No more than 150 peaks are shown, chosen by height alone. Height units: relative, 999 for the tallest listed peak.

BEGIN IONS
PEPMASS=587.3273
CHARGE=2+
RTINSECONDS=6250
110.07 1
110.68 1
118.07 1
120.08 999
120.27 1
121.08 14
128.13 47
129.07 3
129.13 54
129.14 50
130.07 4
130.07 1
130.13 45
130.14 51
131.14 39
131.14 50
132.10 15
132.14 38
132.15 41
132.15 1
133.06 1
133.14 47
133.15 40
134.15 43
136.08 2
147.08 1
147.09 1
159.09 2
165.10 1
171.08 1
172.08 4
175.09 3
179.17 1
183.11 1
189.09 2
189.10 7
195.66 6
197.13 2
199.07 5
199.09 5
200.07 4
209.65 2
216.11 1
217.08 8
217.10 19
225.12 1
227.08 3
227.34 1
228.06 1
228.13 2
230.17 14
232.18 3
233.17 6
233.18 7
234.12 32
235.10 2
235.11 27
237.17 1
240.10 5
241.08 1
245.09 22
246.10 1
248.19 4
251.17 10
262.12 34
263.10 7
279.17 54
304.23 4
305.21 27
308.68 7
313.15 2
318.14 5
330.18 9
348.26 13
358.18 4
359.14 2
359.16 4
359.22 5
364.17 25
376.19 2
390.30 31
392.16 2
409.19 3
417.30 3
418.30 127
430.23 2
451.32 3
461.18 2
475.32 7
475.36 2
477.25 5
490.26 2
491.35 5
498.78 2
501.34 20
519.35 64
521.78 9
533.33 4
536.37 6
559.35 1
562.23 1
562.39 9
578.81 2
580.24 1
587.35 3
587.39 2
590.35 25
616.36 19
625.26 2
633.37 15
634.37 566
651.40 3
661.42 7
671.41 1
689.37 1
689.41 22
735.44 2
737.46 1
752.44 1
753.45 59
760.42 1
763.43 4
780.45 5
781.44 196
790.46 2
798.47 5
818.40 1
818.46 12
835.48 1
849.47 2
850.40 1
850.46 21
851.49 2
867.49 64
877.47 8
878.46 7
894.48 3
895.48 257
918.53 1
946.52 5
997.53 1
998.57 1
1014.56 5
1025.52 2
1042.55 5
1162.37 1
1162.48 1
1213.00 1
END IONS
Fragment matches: imm F at 120.08; imm F iso1 at 121.08; reporter ion at 128.13; reporter ion at 129.13; reporter ion at 129.14; reporter ion at 130.13; reporter ion at 130.14; reporter ion at 131.14; reporter ion at 131.14; reporter ion at 132.14; reporter ion at 132.15; reporter ion at 132.15; reporter ion at 133.14; reporter ion at 133.15; reporter ion at 134.15; internal-TD-28 at 189.09; internal-TD-18 at 199.07; internal-TD at 217.08; internal-FN-28 at 234.12; internal-DF-28 at 235.11; internal-FN at 262.12; internal-DF at 263.10; y2 at 279.17; tag ion at 305.21; y3-17 at 376.19; a1 at 390.30; internal-FNF at 409.19; b1 at 418.30; a2 at 491.35; b2-18 at 501.34; b2 at 519.35; prec-17(2+) at 578.81; b3-18 at 616.36; b3 at 634.37; a4 at 753.45; b4-18 at 763.43; b4 at 781.44; a5 at 867.49; b5-18 at 877.47; b5-17 at 878.46; b5 at 895.48; a6 at 1014.56; b6-17 at 1025.52; b6 at 1042.55
Best hit: (tmtpro)-LTDFNFL, 0.95
Mods: a TMTpro tag on the N-terminus
Molecular formula: C50[13C]7H85N9[15N]2O15
Calculated mass: 1172.6402 Da
Matched intensity: 87%
Cleavages seen: 6 of 6
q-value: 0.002
Cleavage: one end was not made by the enzyme
Order taken from the database: none

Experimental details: The sample is from Rattus norvegicus. Sample conditions: material: hippocampus; time: aged (70 weeks old at start); tmt mix: ethanol gavage and water gavage rats; fraction: 9. Enzyme used for proteolysis: trypsin. Instrument: Q Exactive HF.